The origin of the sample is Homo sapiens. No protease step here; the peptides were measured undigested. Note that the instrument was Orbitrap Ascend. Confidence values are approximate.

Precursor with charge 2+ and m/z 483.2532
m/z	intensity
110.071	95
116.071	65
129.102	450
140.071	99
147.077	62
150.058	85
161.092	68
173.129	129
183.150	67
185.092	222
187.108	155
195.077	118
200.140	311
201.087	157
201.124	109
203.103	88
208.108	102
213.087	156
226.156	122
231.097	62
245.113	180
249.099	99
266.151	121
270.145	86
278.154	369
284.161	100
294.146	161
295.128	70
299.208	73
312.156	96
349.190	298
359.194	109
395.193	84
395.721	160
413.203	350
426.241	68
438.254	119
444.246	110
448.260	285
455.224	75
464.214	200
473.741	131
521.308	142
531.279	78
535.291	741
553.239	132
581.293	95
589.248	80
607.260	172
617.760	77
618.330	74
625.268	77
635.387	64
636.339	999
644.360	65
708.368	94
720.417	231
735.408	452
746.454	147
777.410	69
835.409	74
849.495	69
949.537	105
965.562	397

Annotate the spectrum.
150.058 is y1+; 278.154 is y2+; 349.190 is y3+; 448.260 is y4+; 535.291 is y5+; 636.339 is y6+; 735.408 is y7+; 231.097 is b2+; 618.330 is y6-H2O+; 213.087 is b2-H2O+; 312.156 is b3-H2O+; 413.203 is b4-H2O+; 203.103 is a2+; 299.208 is internal-VAK; 359.194 is internal-TSVA

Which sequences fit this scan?
ETVTSVAKM
Reliability: firm, 99%